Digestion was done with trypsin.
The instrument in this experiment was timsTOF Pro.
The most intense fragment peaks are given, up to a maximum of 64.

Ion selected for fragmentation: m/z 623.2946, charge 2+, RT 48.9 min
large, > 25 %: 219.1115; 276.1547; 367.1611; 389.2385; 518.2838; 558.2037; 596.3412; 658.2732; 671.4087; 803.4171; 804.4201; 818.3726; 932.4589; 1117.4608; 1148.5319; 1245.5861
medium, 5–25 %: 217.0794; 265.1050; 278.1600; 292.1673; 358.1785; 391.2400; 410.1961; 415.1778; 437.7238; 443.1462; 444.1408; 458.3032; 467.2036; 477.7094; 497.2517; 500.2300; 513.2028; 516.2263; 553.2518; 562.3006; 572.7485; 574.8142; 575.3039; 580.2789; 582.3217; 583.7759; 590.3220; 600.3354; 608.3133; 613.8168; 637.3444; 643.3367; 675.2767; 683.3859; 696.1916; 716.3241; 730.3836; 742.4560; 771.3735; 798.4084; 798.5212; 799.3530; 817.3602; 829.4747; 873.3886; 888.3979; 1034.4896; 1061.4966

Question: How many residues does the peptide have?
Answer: Peptide length = 11 residues.

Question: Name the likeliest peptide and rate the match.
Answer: PSEEDVAELEK - confident, 99%

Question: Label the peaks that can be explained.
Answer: 276.1547 (y2+) | 389.2385 (y3+) | 518.2838 (y4+) | 558.2037 (b5+) | 803.4171 (y7+) | 932.4589 (y8+) | 1061.4966 (y9+) | 1148.5319 (y10+) | 1245.5861 (prec+)